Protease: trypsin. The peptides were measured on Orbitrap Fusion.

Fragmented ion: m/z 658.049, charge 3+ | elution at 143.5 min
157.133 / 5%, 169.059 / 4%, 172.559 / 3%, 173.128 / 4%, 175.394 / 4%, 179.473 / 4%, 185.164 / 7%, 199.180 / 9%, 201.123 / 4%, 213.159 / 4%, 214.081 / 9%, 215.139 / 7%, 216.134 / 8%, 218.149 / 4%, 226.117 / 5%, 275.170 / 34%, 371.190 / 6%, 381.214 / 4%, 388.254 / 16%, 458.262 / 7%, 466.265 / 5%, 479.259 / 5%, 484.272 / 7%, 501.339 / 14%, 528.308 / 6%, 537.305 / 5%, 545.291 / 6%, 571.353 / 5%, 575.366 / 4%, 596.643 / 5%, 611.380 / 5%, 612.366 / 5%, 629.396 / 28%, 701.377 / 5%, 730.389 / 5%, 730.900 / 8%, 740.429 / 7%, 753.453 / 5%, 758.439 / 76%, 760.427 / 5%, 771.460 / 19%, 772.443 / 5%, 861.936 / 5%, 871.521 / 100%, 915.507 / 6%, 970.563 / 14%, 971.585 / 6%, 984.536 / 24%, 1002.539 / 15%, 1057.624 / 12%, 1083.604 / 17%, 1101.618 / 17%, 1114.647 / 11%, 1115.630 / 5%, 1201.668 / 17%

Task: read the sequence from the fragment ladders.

Precursor m/z 658.049 at 3+ works out to 1971.125 Da neutral mass.

Series: y; read from: C-terminus; start: water plus a proton (19.018):
y2 218.149: +199.131 = a gap, perhaps A + K
y3 275.170: +57.021 = G
y4 388.254: +113.084 = L/I
y5 501.339: +113.085 = L/I
y6 629.396: +128.057 = Q
y7 758.439: +129.043 = E
y8 871.521: +113.082 = L/I
y10 1057.624: +186.103 = a gap, perhaps S + V
y11 1114.647: +57.023 = G
y12 1201.668: +87.021 = S
Step from the final y ion to the whole peptide (MH+): 770.46 = a gap (residues unknown)

b ladder, read from the N-terminal end, beginning with a proton (1.007):
b2 216.134: +215.127 = a gap, perhaps K + S
b4 458.262: +242.128 = a gap, perhaps E + L/I, or K + N
b5 545.291: +87.029 = S
b7 771.460: +226.169 = perhaps L/I + L/I
b9 915.507: +144.047 = a gap, perhaps G + S
b10 1002.539: +87.032 = S
b11 1101.618: +99.079 = V

These steps get as far as <215.127><242.128>S<226.169>SGSVLEQLLG<199.131>, leaving the gaps open. Read L as L or I.

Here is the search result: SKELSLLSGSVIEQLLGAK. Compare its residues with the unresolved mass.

215.127 = SK (calculated 215.127)
242.128 = EL (calculated 242.127)
226.169 = LL (calculated 226.168)
199.131 = AK (calculated 199.132)
The peptide's calculated mass is 1971.125 Da.

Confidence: almost certain, 99%
Matched peaks: 185.164 = internal VI-CO, 201.123 = y_2-NH3, 213.159 = internal VI, 216.134 = b_2, 218.149 = y_2, 275.170 = y_3, 371.190 = internal IEQ, 388.254 = y_4, 458.262 = b_4, 484.272 = internal IEQL, 501.339 = y_5, 545.291 = b_5, 612.366 = y_6-NH3, 629.396 = y_6, 740.429 = y_7-H2O, 753.453 = b_7-H2O, 758.439 = y_7, 771.460 = b_7, 871.521 = y_8, 915.507 = b_9, 984.536 = b_10-H2O, 1002.539 = b_10, 1057.624 = y_10, 1083.604 = b_11-H2O, 1101.618 = b_11, 1114.647 = y_11, 1201.668 = y_12